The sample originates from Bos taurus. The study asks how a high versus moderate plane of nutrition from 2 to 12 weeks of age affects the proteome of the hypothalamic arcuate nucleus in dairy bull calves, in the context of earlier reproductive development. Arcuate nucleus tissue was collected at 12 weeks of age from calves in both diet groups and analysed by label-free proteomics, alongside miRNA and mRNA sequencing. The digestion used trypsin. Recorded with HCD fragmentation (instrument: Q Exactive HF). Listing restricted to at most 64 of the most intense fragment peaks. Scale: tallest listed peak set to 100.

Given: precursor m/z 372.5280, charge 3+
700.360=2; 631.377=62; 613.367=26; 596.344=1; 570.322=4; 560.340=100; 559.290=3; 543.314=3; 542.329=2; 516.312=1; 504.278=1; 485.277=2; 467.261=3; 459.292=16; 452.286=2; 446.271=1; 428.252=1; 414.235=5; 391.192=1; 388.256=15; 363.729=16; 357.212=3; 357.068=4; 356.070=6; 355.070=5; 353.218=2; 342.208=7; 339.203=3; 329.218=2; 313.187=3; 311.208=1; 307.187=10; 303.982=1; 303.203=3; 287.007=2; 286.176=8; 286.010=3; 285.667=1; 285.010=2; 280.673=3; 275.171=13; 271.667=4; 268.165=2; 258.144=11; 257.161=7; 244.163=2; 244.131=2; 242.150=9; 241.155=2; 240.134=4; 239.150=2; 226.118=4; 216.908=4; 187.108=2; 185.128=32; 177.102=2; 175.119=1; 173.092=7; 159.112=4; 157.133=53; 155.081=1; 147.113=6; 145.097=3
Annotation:
147.113,y1
467.261,y4-NH3
700.360,y6
Interpretation: SGGTLDTSLHK (low, 55%)
Precursor neutral mass: 1114.562 Da
Another precursor seems to contribute: LATALQK (2+, m/z 372.73): b2 185.128, y2 275.171, b3 286.176, b4 357.212, y3 388.256, y4 459.292, y5 560.340, y6 631.377